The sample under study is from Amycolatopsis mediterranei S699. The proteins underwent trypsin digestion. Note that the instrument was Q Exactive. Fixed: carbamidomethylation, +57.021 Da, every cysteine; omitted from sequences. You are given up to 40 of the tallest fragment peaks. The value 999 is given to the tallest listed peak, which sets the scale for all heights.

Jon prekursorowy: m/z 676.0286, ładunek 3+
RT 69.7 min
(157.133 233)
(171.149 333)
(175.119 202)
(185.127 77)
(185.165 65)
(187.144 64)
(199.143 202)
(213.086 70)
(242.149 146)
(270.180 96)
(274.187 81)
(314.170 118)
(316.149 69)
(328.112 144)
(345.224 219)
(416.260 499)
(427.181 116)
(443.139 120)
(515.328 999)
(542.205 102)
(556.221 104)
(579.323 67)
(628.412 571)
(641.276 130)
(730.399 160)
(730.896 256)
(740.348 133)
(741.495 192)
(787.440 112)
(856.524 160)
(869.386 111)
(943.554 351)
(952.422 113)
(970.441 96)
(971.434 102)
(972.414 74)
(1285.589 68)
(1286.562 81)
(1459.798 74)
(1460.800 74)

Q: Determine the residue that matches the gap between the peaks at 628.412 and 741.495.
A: It works out to 113.083, which fits leucine or isoleucine (L/I) (residue mass 113.084).

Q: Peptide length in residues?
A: It has 19 residues.

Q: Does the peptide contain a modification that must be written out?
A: Nope.

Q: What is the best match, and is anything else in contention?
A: {"VVDPDDVETLSDLIVAAVR": "confident, 99%"}

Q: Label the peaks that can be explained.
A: 171.149 a2; 175.119 y1; 199.143 b2; 213.086 int DP; 242.149 int VAA; 274.187 y2; 314.170 b3; 316.149 int LSD; 328.112 int DPD; 345.224 y3; 416.260 y4; 427.181 int VDPD; 443.139 int DPDD; 515.328 y5; 556.221 int PDDVE; 628.412 y6; 641.276 b6; 740.348 b7; 741.495 y7; 856.524 y8; 869.386 b8; 943.554 y9; 952.422 b9-18; 970.441 b9